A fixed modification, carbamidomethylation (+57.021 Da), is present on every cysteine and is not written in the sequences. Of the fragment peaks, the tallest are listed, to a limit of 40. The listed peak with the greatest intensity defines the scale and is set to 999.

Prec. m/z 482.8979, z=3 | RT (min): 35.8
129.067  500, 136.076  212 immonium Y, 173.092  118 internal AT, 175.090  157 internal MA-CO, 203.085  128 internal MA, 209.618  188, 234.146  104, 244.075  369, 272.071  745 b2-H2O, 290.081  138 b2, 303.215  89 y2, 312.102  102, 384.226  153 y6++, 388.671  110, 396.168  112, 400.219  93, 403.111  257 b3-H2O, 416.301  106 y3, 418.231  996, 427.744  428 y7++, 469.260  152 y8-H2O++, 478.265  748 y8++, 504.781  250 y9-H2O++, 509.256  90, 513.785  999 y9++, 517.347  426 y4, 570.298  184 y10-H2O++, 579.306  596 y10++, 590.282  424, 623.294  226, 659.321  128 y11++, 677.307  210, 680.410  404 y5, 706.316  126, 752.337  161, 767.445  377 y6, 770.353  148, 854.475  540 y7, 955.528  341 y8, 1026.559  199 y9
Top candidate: ECMATSSYTLRK
Posterior probability: 99%
Mods: only the fixed ones
Theoretical neutral mass: 1445.6643 Da
Precursor error: +5.2 ppm
Precursor neutral mass: 1445.672 Da
Residues whose order the peaks leave open: R11-K12

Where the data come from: Protease: trypsin. Spectra were recorded on Orbitrap Fusion Lumos using HCD fragmentation.